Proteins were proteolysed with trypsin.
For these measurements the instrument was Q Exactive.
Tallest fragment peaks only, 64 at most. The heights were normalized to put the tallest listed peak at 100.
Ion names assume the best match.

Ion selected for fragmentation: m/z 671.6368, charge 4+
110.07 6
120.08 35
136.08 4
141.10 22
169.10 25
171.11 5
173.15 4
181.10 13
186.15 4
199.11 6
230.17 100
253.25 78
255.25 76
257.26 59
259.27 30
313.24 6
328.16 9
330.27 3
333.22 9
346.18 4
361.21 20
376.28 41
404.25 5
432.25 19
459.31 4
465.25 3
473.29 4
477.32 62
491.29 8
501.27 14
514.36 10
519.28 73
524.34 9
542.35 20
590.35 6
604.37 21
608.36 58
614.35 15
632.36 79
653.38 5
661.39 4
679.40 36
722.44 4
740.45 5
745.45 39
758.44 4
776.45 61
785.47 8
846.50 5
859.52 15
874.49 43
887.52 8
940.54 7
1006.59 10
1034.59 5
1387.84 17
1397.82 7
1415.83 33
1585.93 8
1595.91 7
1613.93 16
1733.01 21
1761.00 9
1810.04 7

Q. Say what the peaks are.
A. 120.08 is immonium F, 141.10 is PA-CO internal, 169.10 is PA internal, 171.11 is PT-CO internal, 181.10 is PT-H2O internal, 199.11 is PT internal, 230.17 is intact tag, 328.16 is PTF-H2O internal, 333.22 is a1, 346.18 is PTF internal, 361.21 is b1, 376.28 is y1, 404.25 is a2, 432.25 is b2, 459.31 is y2-H2O, 477.32 is y2, 491.29 is a3, 501.27 is b3-H2O, 519.28 is b3, 524.34 is PSK[TMT6plex]-H2O internal, 542.35 is PSK[TMT6plex] internal, 590.35 is y3-H2O, 604.37 is a4, 608.36 is y3, 614.35 is b4-H2O, 632.36 is b4, 661.39 is y4-H2O, 679.40 is y4, 740.45 is PSK[TMT6plex]PT internal, 745.45 is b5, 758.44 is y5-H2O, 776.45 is y5, 846.50 is a6, 874.49 is b6, 887.52 is PSK[TMT6plex]PTF internal, 1387.84 is a9, 1397.82 is b9-H2O, 1415.83 is b9, 1585.93 is a11, 1595.91 is b11-H2O, 1613.93 is b11, 1733.01 is a12, 1761.00 is b12, 1810.04 is y12

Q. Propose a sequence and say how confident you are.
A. [TMT6plex]-MASILEPSK[TMT6plex]PTFFPAMTK[TMT6plex]
ID confidence: secure, 99%
Runners-up: none close

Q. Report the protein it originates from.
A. Pyruvate kinase (KIW84_064783, A0A9D5A6L6, Pisum sativum), residues 14 to 31.

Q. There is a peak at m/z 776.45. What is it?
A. mz=776.45; ion=y5; description=the last 5 residues (PAMTK), charge 1+